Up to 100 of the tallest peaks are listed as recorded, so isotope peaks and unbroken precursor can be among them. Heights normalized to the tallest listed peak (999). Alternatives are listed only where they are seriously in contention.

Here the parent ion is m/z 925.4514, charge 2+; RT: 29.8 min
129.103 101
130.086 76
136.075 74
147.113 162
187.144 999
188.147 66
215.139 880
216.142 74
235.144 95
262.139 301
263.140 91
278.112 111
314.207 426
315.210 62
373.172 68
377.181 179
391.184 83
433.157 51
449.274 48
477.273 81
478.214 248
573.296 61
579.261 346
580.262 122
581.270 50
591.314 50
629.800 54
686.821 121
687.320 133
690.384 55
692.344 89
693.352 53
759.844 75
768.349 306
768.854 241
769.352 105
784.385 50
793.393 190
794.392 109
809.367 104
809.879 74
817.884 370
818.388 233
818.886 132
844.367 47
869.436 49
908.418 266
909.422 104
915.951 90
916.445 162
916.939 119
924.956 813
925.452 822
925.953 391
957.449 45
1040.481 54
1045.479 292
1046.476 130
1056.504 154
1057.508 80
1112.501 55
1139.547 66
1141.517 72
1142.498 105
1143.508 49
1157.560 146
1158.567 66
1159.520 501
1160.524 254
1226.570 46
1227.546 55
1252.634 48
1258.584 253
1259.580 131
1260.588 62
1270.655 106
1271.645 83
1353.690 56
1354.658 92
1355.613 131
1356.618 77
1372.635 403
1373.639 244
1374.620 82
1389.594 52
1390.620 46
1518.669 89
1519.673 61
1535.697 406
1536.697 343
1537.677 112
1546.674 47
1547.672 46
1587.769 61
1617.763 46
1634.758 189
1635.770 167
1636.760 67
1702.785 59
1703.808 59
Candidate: TIVYNVNHDTITSEDK at M+1, confident, 99%
PTMs: none
Chemical formula: C79H125N21O30
Calculated monoisotopic mass: 1847.8901 Da
Bond coverage: 14 of 15
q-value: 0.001
Stretches of unproven order: T1-I2
Interpreted peaks:
* 129.103 = y1-H2O
* 130.086 = y1-NH3
* 136.075 = imm. Y
* 147.113 = y1
* 187.144 = a2
* 188.147 = a2 13C
* 215.139 = b2
* 216.142 = b2 13C
* 235.144 = internal VY-CO
* 262.139 = y2
* 263.140 = internal VY
* 278.112 = internal YN
* 314.207 = b3
* 315.210 = b3 13C
* 373.172 = y3-H2O
* 377.181 = internal VYN
* 391.184 = y3
* 433.157 = internal TSED
* 449.274 = a4
* 477.273 = b4
* 478.214 = y4
* 573.296 = b5-H2O
* 579.261 = y5
* 580.262 = y5 13C
* 581.270 = y5 13C2
* 591.314 = b5
* 629.800 = y11(2+)
* 686.821 = y12(2+)
* 687.320 = y12(2+) 13C
* 690.384 = b6
* 692.344 = y6
* 693.352 = y6 13C
* 759.844 = y13-NH3(2+)
* 768.349 = y13(2+)
* 768.854 = y13(2+) 13C
* 769.352 = y13(2+) 13C2
* 793.393 = y7
* 794.392 = y7 13C
* 809.367 = y14-NH3(2+)
* 817.884 = y14(2+)
* 818.388 = y14(2+) 13C
* 818.886 = y14(2+) 13C2
* 908.418 = y8
* 909.422 = y8 13C
* 915.951 = precursor-H2O(2+)
* 916.445 = precursor-NH3(2+)
* 916.939 = precursor-NH3(2+) 13C
* 924.956 = precursor(2+)
* 925.452 = precursor(2+) 13C
* 925.953 = precursor(2+) 13C2
* 1045.479 = y9
* 1046.476 = y9 13C
* 1056.504 = b9
* 1057.508 = b9 13C
* 1139.547 = b10-H2O
* 1141.517 = y10-H2O
* 1142.498 = y10-NH3
* 1143.508 = y10-NH3 13C
* 1157.560 = b10
* 1158.567 = b10 13C
* 1159.520 = y10
* 1160.524 = y10 13C
* 1252.634 = b11-H2O
* 1258.584 = y11
* 1259.580 = y11 13C
* 1260.588 = y11 13C2
* 1270.655 = b11
* 1353.690 = b12-H2O
* 1354.658 = b12-NH3
* 1355.613 = y12-NH3
* 1356.618 = y12-NH3 13C
* 1372.635 = y12
* 1373.639 = y12 13C
* 1518.669 = y13-NH3
* 1519.673 = y13-NH3 13C
* 1535.697 = y13
* 1536.697 = y13 13C
* 1587.769 = b14
* 1634.758 = y14
* 1635.770 = y14 13C
* 1636.760 = y14 13C2
* 1702.785 = b15

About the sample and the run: The peptides result from digestion with trypsin. Fragmentation: HCD; instrument: LTQ Orbitrap Elite.